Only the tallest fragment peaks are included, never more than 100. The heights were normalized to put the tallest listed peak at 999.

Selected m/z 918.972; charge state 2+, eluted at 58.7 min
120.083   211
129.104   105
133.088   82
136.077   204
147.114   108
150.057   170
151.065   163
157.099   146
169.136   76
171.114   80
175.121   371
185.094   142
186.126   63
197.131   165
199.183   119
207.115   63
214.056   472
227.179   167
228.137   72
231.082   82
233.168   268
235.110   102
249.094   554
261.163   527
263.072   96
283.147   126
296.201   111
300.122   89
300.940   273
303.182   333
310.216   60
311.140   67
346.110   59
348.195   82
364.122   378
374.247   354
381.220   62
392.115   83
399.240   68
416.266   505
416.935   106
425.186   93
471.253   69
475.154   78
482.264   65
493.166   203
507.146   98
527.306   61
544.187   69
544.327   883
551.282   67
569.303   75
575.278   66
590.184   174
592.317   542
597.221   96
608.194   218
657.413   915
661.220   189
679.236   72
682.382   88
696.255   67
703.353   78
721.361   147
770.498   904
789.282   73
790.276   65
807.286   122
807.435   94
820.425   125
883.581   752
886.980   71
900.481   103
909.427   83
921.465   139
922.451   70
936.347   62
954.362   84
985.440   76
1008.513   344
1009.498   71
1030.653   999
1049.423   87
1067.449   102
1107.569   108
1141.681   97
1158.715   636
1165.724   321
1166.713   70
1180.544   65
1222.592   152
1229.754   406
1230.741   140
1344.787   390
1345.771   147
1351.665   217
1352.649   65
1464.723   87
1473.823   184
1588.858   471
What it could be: {"TM[+15.9949]DEDAQFLLLQLQR": 0.99}
Modified residues: oxidation on M2
Calculated monoisotopic mass: 1835.9087 Da
Explained intensity: 64%
Cleavages seen: 13 of 14
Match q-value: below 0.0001
Annotated peaks: 120.083 is Imm-F, 175.121 is y_1, 185.094 is b_2-CH4SO, 199.183 is internal LL-CO, 227.179 is internal LL, 231.082 is b_2-H2O, 233.168 is internal FL-CO, 249.094 is b_2, 261.163 is internal FL, 263.072 is internal M[+15.9949]D, 300.122 is b_3-CH4SO, 303.182 is y_2, 346.110 is b_3-H2O, 364.122 is b_3, 374.247 is internal FLL, 392.115 is internal M[+15.9949]DE, 399.240 is y_3-NH3, 416.266 is y_3, 475.154 is b_4-H2O, 493.166 is b_4, 507.146 is internal M[+15.9949]DED, 527.306 is y_4-NH3, 544.327 is y_4, 590.184 is b_5-H2O, 608.194 is b_5, 657.413 is y_5, 661.220 is b_6-H2O, 679.236 is b_6, 770.498 is y_6, 789.282 is b_7-H2O, 807.286 is b_7, 883.581 is y_7, 886.980 is p-CH4SO++, 936.347 is b_8-H2O, 954.362 is b_8, 1030.653 is y_8, 1067.449 is b_9, 1141.681 is y_9-NH3, 1158.715 is y_9, 1180.544 is b_10, 1229.754 is y_10, 1344.787 is y_11, 1473.823 is y_12, 1588.858 is y_13

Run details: The protease used was trypsin. Data were collected with HCD fragmentation on Q Exactive HF-X.